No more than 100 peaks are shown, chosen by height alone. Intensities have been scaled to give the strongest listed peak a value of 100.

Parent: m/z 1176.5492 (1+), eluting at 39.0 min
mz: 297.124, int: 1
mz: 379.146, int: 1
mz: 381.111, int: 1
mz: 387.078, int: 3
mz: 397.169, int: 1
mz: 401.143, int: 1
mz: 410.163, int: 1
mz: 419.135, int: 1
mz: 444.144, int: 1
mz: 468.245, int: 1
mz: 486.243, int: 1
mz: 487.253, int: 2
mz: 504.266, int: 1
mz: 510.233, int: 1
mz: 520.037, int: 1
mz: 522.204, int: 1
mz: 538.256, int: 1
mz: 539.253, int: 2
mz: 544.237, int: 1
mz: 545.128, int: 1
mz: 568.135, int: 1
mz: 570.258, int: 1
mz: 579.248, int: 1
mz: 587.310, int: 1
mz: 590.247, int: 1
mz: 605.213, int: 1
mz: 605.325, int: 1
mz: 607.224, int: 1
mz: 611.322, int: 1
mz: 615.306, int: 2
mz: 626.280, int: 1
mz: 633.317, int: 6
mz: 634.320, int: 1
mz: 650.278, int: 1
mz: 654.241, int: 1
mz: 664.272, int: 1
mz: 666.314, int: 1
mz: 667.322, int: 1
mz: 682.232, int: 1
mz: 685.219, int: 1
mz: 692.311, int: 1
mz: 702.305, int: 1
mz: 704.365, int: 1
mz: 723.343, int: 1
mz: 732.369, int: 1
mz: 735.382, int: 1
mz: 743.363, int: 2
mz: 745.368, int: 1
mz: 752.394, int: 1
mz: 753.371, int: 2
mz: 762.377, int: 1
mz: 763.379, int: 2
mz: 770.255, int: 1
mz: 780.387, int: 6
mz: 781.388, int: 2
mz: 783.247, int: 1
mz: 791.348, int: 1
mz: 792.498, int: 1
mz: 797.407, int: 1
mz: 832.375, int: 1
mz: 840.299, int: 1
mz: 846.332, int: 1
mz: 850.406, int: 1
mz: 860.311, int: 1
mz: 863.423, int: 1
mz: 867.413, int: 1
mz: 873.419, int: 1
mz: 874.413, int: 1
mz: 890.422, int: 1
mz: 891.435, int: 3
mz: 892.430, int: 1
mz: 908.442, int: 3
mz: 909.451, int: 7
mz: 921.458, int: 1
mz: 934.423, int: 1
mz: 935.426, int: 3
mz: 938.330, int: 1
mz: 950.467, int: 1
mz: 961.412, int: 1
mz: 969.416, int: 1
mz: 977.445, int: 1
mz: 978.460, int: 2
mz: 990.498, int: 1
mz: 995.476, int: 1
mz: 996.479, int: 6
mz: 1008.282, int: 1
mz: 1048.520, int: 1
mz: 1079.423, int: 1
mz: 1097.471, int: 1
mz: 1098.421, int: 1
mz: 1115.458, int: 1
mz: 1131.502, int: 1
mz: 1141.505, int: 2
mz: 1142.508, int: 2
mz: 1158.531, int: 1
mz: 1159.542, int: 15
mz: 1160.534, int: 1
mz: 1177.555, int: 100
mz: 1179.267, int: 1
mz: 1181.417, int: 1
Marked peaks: 397.169 y3 +QSY, 544.237 y4 +F, 934.423 y7 +KDF, 633.317 b5, 780.387 b6 +F, 908.442 b7 +Q, 995.476 b8 +S, 468.245 b4-H2O, 615.306 b5-H2O, 762.377 b6-H2O, 605.325 a5, 752.394 a6, 1158.531 prec-H2O, 410.163 internal DFF, 510.233 internal FFQS, 538.256 internal KDFF, 634.320 b5 M+1, 781.388 b6 M+1
Proposed peptide: ELKDFFQSY [near certain, 99%]
Modified residues: none; Mass error: -6.8 ppm; Taxon: Homo sapiens; Order not shown by the fragments: E1-L2, K3-F5

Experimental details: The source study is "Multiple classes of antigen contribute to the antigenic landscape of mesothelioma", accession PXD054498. The origin of the sample is Homo sapiens. The sample: material: pleural effusion cells; clinical group: epithelioid malignant pleural mesothelioma; extract: HLA class I peptides (W6/32 immunoprecipitation). The peptides went into the measurement without being digested by a protease. MS used: Bruker Daltonics timsTOF series.